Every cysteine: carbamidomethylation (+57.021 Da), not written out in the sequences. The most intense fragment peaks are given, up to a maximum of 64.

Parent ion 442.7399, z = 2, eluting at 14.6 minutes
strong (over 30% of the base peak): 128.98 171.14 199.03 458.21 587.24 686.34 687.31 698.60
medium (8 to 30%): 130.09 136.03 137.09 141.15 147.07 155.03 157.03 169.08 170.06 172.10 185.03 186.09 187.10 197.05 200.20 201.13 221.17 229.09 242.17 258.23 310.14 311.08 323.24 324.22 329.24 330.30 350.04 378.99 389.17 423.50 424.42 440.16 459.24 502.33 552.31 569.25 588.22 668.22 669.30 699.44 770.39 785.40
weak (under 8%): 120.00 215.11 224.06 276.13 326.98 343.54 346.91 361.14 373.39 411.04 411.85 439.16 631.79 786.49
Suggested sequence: VVVEEGSR[+10.0083] (confidence 99%)
Modifications: a heavy SILAC label on R8 | Elemental formula: C30[13C]6H63N7[15N]4O14 | Theoretical neutral mass: 883.4639 Da | Precursor error: +1.6 ppm | Protein match: Tricalbin-1 (TCB1, Q12466) | Protein's organism: Saccharomyces cerevisiae
Matched peaks:
a2 171.14
y1 185.03
b2 199.03
y3 329.24
y4-18 440.16
y4 458.21
y4+i 459.24
y5-18 569.25
y5 587.24
y5+i 588.22
y6-17 669.30
y6 686.34
y6+i 687.31
y7 785.40
y7+i 786.49

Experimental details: The material is from Saccharomyces cerevisiae. Recorded for this sample: material: chromatin fraction. Digestion of the proteins employed trypsin. The measurements used Orbitrap Fusion as the mass spectrometer and HCD for fragmentation. MS2 resolution: low (0.5 m/z tolerance).